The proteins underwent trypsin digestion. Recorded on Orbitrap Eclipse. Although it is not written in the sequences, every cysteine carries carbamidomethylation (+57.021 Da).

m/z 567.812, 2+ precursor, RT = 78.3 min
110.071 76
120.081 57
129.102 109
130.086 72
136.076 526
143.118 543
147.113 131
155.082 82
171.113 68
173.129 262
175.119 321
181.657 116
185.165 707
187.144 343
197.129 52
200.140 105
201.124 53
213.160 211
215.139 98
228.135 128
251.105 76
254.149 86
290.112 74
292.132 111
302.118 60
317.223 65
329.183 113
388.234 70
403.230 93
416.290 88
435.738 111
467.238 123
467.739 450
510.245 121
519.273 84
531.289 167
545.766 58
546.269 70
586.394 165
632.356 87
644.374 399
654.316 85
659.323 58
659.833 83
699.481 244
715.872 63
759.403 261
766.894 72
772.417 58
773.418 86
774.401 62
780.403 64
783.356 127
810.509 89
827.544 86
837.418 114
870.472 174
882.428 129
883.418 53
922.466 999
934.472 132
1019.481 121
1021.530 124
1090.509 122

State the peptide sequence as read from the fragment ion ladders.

At charge 2+, a precursor m/z of 567.812 gives a neutral mass of 1133.609 Da.

From the C-terminus, the y series, with water plus one proton (19.018) as its origin:
y1 175.119: +156.101 = R
y3 403.230: +228.111 = a gap that could be D + L/I, or E + V, or M + P
y4 531.289: +128.059 = Q
y5 644.374: +113.085 = L/I
y6 759.403: +115.029 = D
y7 922.466: +163.063 = Y
y8 1021.530: +99.064 = V
Subtract the last y ion from the whole peptide (MH+): 113.09 = L/I

Partial sequence: LVYDLQ[gap 228.111]R. L = Leu or Ile.

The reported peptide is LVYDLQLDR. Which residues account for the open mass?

LD accounts for the 228.111 gap (calc. 228.111).
The whole peptide comes to 1133.608 Da, against 1133.609 measured.

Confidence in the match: very strong
Assigned peaks: 175.119 = y1 +R; 403.230 = y3 +LD; 531.289 = y4 +Q; 644.374 = y5 +L; 759.403 = y6 +D; 922.466 = y7 +Y; 1021.530 = y8 +V; 213.160 = b2 +LV; 185.165 = a2; 136.076 = immonium Y